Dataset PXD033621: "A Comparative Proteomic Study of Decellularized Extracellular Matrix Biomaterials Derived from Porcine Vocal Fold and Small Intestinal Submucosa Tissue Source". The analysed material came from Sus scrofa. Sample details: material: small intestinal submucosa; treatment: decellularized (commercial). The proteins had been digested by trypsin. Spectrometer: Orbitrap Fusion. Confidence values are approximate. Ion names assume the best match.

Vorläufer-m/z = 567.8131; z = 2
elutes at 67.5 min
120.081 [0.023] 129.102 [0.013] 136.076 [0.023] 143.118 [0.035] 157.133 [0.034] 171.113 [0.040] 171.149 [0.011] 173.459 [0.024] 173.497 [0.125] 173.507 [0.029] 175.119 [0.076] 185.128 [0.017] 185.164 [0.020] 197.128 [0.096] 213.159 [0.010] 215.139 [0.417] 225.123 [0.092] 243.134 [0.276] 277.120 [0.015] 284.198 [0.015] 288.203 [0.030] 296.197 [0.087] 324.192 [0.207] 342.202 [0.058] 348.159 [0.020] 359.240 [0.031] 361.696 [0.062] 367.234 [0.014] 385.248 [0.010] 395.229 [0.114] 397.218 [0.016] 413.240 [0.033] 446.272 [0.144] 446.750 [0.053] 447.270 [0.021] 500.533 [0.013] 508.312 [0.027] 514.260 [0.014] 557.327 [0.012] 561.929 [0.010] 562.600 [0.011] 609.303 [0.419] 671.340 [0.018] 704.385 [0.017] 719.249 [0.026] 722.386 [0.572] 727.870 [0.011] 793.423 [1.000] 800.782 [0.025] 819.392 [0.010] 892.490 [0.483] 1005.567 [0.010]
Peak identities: 175.119 y_1 +R, 288.203 y_2 +I, 359.240 y_3 +A, 446.272 y_4 +S, 609.303 y_5 +M[Dioxidation], 722.386 y_6 +L, 361.696 y_6²⁺, 793.423 y_7 +A, 397.218 y_7²⁺, 892.490 y_8 +V, 446.750 y_8²⁺, 1005.567 y_9 +L, 243.134 b_2 +EL, 342.202 b_3 +V, 413.240 b_4 +A, 225.123 b_2-H2O, 324.192 b_3-H2O, 395.229 b_4-H2O, 508.312 b_5-H2O, 671.340 b_6-H2O, 215.139 a_2, 143.118 VA-CO internal, 157.133 AL-CO internal, 171.113 VA internal, 185.128 AL internal, 185.164 LV-CO internal, 213.159 LV internal, 277.120 LM[Dioxidation] internal, 284.198 LVA internal, 348.159 ALM[Dioxidation] internal
Top candidate: ELVALM[Dioxidation]SAIR - 90%
PTMs: dioxidation on M6 | Chemical formula: C48H87N13O16S | Monoisotopic mass: 1133.6114 Da | Bonds covered: 9 of 9 | Observed mass: 1133.612 Da | Stretches of unproven order: none